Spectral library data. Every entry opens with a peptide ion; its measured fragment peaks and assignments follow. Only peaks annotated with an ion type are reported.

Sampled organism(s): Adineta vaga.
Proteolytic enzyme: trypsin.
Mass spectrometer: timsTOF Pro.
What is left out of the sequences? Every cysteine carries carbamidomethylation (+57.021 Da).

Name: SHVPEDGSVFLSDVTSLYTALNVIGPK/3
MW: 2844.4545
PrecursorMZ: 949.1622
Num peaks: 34
301.186 16 y(3)
324.168 23 b(3)
528.245 15 b(10)²⁺
584.783 16 b(11)²⁺
627.385 56 y(6)
676.804 12 b(13)-H2O²⁺
685.812 32 b(13)²⁺
735.350 63 b(14)²⁺
740.465 88 y(7)
811.507 65 y(8)
890.403 11 b(9)-H2O
908.418 53 b(9)
912.554 100 y(9)
967.446 14 b(18)²⁺
1044.487 10 b(20)-H2O²⁺
1075.613 71 y(10)
1188.703 24 y(11)
1275.730 14 y(12)
1370.622 14 b(13)
1376.776 20 y(13)
1552.738 37 b(15)-H2O
1570.748 38 b(15)
1639.764 52 b(16)-H2O
1742.863 14 a(17)
1752.839 73 b(17)-H2O
1770.865 18 b(17)
1915.916 13 b(18)-H2O
2034.959 20 b(19)
2219.062 13 b(21)
2432.190 30 b(23)
2505.312 19 y(24)-NH3
2522.279 18 y(24)
2527.269 11 b(24)-H2O
2545.307 10 b(24)
Match confidence: confident

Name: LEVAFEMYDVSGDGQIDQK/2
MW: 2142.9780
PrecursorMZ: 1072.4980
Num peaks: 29
243.136 9 b(2)
275.169 14 y(2)
342.201 24 b(3)
390.198 24 y(3)
413.241 20 b(4)
447.223 5 internal-EVAF
503.288 16 y(4)
560.304 27 b(5)
631.349 6 y(5)
671.340 8 b(6)-H2O
688.352 83 y(6)
792.397 14 a(7)
802.385 25 b(7)-H2O
820.390 44 b(7)
860.412 51 y(8)
929.431 9 y(9)-H2O
947.444 100 y(9)
983.451 28 b(8)
1046.516 5 y(10)
1098.483 11 b(9)
1161.537 20 y(11)
1162.539 24 y(11) 13C
1197.549 15 b(10)
1284.579 17 b(11)
1324.604 37 y(12)
1455.642 19 y(13)
1584.674 15 y(14)
1802.794 16 y(16)
1901.837 8 y(17)
Match confidence: confident